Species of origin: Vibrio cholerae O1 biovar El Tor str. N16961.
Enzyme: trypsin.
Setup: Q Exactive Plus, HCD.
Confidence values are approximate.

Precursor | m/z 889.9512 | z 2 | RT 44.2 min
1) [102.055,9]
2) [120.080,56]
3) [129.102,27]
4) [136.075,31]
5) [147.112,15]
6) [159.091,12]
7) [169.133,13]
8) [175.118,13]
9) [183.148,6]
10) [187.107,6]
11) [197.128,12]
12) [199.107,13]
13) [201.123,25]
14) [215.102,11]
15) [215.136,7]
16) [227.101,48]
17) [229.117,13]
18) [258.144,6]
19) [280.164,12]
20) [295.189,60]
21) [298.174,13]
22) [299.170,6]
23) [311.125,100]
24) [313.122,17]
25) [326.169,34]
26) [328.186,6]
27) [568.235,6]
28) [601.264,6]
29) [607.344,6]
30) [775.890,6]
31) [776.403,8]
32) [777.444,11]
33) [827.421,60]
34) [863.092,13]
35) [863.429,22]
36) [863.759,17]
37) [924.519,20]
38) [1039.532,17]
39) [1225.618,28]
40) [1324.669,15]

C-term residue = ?
Lysine, i.e. K.

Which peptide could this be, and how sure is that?
- EVPEVWDFGLFAIEK | 99%

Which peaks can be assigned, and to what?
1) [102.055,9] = a1
2) [120.080,56] = imm(F)
3) [129.102,27] = y1-H2O
4) [136.075,31] = unknown
5) [147.112,15] = y1
6) [159.091,12] = imm(W)
7) [169.133,13] = unknown
8) [175.118,13] = unknown
9) [183.148,6] = unknown
10) [187.107,6] = unknown
11) [197.128,12] = unknown
12) [199.107,13] = unknown
13) [201.123,25] = a2
14) [215.102,11] = unknown
15) [215.136,7] = unknown
16) [227.101,48] = unknown
17) [229.117,13] = b2
18) [258.144,6] = y2-H2O
19) [280.164,12] = unknown
20) [295.189,60] = unknown
21) [298.174,13] = a3
22) [299.170,6] = unknown
23) [311.125,100] = unknown
24) [313.122,17] = unknown
25) [326.169,34] = b3
26) [328.186,6] = unknown
27) [568.235,6] = unknown
28) [601.264,6] = unknown
29) [607.344,6] = y5
30) [775.890,6] = y13 2+
31) [776.403,8] = unknown
32) [777.444,11] = y7
33) [827.421,60] = unknown
34) [863.092,13] = unknown
35) [863.429,22] = unknown
36) [863.759,17] = unknown
37) [924.519,20] = y8
38) [1039.532,17] = y9
39) [1225.618,28] = y10
40) [1324.669,15] = y11

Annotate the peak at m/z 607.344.
The ion observed at m/z 607.344 is y5. It represents the last 5 residues (FAIEK), charge 1+.